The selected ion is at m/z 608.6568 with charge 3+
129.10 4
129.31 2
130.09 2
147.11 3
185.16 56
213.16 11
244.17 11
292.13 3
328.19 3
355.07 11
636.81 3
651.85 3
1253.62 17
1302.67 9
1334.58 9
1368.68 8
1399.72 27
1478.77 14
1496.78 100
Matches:
#1 VIDPPPIVQLEINNPK with a calcium ion in place of two protons (+37.947 Da) (unlocalised) (confidence 0.40)
Precursor neutral mass: 1822.949 Da
Identified fragments:
* 129.10 = y1-H2O
* 130.09 = y1-NH3
* 147.11 = y1
* 185.16 = a2
* 213.16 = b2
* 244.17 = y2
* 328.19 = b3
* 1302.67 = y11
* 1399.72 = y12
* 1478.77 = y13-H2O
* 1496.78 = y13

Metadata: The analysed material came from Verticillium dahliae JR2. Enzyme: trypsin. These spectra were measured on Q Exactive HF. Fragment peaks have been charge-reduced to 1+ wherever their charge could be determined.